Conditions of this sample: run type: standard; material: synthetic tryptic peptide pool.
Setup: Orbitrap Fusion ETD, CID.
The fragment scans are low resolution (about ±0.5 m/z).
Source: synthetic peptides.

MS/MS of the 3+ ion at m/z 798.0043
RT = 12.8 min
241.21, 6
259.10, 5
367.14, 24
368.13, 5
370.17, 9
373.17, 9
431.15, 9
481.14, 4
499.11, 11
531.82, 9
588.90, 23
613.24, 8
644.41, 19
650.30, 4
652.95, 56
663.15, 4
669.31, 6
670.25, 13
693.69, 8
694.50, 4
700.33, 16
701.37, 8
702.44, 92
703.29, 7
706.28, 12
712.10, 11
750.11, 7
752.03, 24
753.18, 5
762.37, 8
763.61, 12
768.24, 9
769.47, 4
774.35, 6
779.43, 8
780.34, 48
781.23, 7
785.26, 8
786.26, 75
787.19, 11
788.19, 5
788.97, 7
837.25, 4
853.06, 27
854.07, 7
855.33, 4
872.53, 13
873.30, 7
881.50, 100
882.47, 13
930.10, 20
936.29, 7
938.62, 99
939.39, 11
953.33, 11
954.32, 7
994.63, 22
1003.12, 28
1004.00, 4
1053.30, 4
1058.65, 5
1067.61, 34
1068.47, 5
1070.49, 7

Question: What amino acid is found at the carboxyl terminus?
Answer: K = lysine.

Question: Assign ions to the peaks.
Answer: b2 at 259.10 | y6(2+) at 367.14 | b3-18 at 370.17 | b4-18 at 499.11 | y9(2+) at 531.82 | y10(2+) at 588.90 | b5-18 at 613.24 | y11(2+) at 652.95 | b6-18 at 670.25 | y12(2+) at 702.44 | y19(3+) at 712.10 | y13(2+) at 752.03 | b7-18 at 785.26 | b7-17 or y14-18(2+) at 786.26 | y15(2+) at 853.06 | y16(2+) at 881.50 | y17(2+) at 938.62 | y18(2+) at 1003.12 | y19(2+) at 1067.61 | b10-18 at 1070.49

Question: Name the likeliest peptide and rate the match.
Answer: {"EEEENGDSVVQNNNTSQM(ox)SHK": "99%"}

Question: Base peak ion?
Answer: The peak at m/z 881.50 is the ion y16(2+), which here means the last 16 residues (GDSVVQNNNTSQMSHK), charge 2+.

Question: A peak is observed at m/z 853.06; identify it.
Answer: That's y15(2+) at m/z 853.06, in other words the last 15 residues (DSVVQNNNTSQMSHK), charge 2+.